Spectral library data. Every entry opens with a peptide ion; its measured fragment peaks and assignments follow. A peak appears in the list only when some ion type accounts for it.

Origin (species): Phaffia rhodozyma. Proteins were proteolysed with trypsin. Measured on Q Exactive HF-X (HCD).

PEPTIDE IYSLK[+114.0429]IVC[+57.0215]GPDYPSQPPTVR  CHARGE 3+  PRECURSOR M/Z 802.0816
136.076 464 imm Y
157.097 21 internal PS-CO
175.119 115 y1
185.092 34 internal PS
185.165 27 internal IV-CO
213.087 57 internal PD
213.160 30 internal IV
218.059 26 internal C[+57.0215]G
249.160 532 a2
251.102 29 internal YS
260.106 33 internal VC[+57.0215]
270.108 99 internal GPD
274.187 19 y2
277.155 217 b2
285.173 141 y5(2+)
295.140 90 internal PSQ-H2O
313.150 77 internal PSQ
328.233 30 internal LK[+114.0429]-CO
340.197 34 y6-H2O(2+)
346.176 107 b3-H2O
348.155 19 internal YPS
356.229 85 internal LK[+114.0429]
364.186 105 b3
376.150 32 internal PDY
425.250 19 internal SLK[+114.0429]-H2O
430.139 81 internal C[+57.0215]GPD
432.732 29 y8-NH3(2+)
433.172 39 internal GPDY
441.245 163 y8(2+)
443.261 115 internal SLK[+114.0429]
455.297 94 internal K[+114.0429]IV
459.262 38 b4-H2O
469.312 30 internal LK[+114.0429]I
472.288 111 y4
522.777 64 y9(2+)
552.313 38 y5-NH3
556.346 76 internal SLK[+114.0429]I
568.380 20 internal LK[+114.0429]IV
569.340 953 y5
606.324 26 internal YSLK[+114.0429]
615.329 45 internal K[+114.0429]IVC[+57.0215]
628.817 45 y11(2+)
657.330 27 y12(2+)
680.374 31 y6-NH3
697.399 85 y6
719.409 95 b5
784.432 192 y7
832.492 60 b6
863.473 24 y8-H2O
864.462 43 y8-NH3
881.484 999 y8
931.562 44 b7
964.490 19 y16(2+)
964.988 28 y16(2+) isotope
1044.547 155 y9
1091.591 39 b8
1148.612 21 b9
1159.572 28 y10
1256.630 70 y11
1313.647 133 y12
1360.687 21 b11
1473.679 108 y13
1523.752 31 b12
1572.746 82 y14
1685.828 34 y15
P(correct): 99%

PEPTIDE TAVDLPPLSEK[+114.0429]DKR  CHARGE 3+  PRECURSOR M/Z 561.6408
145.097 434 a2
173.092 371 b2
175.119 288 y1
303.214 232 y2
543.798 102 y8(2+)
544.298 131 y8(2+) isotope
592.325 999 y9(2+)
648.868 158 y10(2+)
660.376 72 y4
706.379 61 y11(2+)
706.883 69 y11(2+) isotope
755.913 86 y12(2+)
876.454 65 y6
1086.588 135 y8
1183.637 85 y9
P(correct): 98%

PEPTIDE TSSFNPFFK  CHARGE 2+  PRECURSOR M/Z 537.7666
120.081 240 imm F
129.102 142 y1-H2O
130.086 105 y1-NH3
147.113 190 y1
161.092 999 a2
171.076 203 b2-H2O
189.087 490 b2
258.109 153 b3-H2O
294.181 381 y2
441.249 98 y3
652.345 390 y5
799.412 238 y6
886.445 734 y7
973.476 247 y8
P(correct): 99%

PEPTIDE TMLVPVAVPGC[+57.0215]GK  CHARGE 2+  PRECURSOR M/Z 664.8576
129.102 333 y1-H2O
130.086 89 y1-NH3
147.113 106 y1
186.124 75 y2-H2O
204.134 156 y2
205.101 226 a2
233.095 873 b2
268.165 147 internal PVA
346.179 796 b3
367.233 68 internal VPVA
417.251 54 a4
442.736 134 y9(2+)
445.246 62 b4
518.239 999 y5
617.306 100 y6
688.344 163 y7
787.413 45 y8
884.465 789 y9
P(correct): 99%

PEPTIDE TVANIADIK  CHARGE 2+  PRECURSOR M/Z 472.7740
129.102 206 y1-H2O
130.086 62 y1-NH3
147.113 132 y1
173.128 999 a2
201.123 255 b2
244.165 296 a3
254.150 31 b3-H2O
260.197 165 y2
299.172 128 internal ANI
300.155 32 internal IAD
375.223 49 y3
414.198 49 internal NIAD
446.261 73 y4
559.342 47 y5
673.386 53 y6
744.425 426 y7
P(correct): 99%